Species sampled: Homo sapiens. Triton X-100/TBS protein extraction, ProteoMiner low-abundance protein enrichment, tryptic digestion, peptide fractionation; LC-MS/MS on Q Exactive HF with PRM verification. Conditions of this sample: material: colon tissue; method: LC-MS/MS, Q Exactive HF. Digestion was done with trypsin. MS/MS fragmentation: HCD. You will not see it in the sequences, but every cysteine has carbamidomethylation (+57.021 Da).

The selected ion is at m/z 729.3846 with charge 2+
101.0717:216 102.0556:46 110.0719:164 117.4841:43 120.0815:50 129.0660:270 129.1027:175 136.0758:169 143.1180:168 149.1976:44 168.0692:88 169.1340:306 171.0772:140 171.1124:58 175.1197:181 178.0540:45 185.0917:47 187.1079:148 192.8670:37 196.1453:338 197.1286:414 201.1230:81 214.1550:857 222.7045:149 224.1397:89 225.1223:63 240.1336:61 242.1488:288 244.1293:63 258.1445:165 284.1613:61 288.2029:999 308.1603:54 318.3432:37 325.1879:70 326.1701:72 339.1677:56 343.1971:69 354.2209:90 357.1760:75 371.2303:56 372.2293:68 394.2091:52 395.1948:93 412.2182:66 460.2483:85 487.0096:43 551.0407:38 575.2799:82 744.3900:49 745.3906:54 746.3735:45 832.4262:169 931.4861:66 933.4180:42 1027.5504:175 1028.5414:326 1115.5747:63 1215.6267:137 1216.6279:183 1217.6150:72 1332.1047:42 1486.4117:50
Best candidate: QITSPVSGIN(deam)GDIR, probability 99%
Modifications: deamidation on N10 | Formula: C61H104N18O23 | Calculated mass: 1456.7522 Da | Error: +1.7 ppm | Taxon: Homo sapiens | Neutral mass: 1456.755 Da | Residues whose order the peaks leave open: Q1-I2, G8-I9, G11-D12
Marked peaks:
- 175.1197: y1
- 288.2029: y2
- 460.2483: y4
- 575.2799: y5
- 745.3906: y7
- 832.4262: y8
- 931.4861: y9
- 1028.5414: y10
- 1115.5747: y11
- 1216.6279: y12
- 242.1488: b2
- 343.1971: b3
- 224.1397: b2-H2O
- 225.1223: b2-NH3
- 325.1879: b3-H2O
- 326.1701: b3-NH3
- 412.2182: b4-H2O
- 101.0717: a1
- 214.1550: a2
- 143.1180: GI-CO internal
- 169.1340: PV-CO internal
- 171.1124: GI internal
- 185.0917: SP internal
- 187.1079: VS internal
- 197.1286: PV internal
- 240.1336: SGI-H2O internal
- 244.1293: VSG internal
- 258.1445: SGI internal
- 284.1613: SPV internal